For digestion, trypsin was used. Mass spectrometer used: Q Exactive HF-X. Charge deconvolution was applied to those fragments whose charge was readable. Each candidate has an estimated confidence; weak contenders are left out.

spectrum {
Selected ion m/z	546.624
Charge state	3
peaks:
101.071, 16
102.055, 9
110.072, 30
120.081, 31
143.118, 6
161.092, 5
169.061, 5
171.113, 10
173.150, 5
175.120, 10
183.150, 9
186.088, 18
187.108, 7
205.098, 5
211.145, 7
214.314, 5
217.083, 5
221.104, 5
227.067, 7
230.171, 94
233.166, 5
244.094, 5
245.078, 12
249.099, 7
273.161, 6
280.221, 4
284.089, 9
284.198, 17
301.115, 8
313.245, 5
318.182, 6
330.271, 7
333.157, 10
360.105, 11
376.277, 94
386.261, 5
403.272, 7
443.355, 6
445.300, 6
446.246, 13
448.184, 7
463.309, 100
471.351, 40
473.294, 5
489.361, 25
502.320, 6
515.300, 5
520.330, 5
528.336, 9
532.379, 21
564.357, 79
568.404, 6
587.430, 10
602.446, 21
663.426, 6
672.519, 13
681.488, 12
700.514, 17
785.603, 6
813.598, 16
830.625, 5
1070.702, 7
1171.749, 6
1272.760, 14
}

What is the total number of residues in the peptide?
It contains 13 residues.

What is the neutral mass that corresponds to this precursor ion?
M = (m/z − 1.00728) × 3 = 1636.850 Da.

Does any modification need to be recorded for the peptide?
Reportable modification: yes; a TMT 6/10/11-plex tag on K13.

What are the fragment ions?
- 101.071: imm. Q
- 102.055: imm. E
- 120.081: imm. F
- 143.118: a2
- 171.113: b2
- 230.171: intact tag
- 284.198: b3
- 301.115: int. GQD
- 318.182: int. GIF
- 333.157: int. FGQ
- 360.105: int. DED
- 376.277: y1
- 445.300: y2-H2O
- 448.184: int. FGQD
- 463.309: y2
- 564.357: y3
- 663.426: y4

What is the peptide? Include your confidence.
IGIFGQDEDVTSK[TMT6plex]
Probability: 0.99

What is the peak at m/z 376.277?
Ion y1 is the peak at m/z 376.277: the last residue (K), charge 1+.

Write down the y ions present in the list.
y1, y2, y3 and y4.

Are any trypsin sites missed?
No missed cleavages.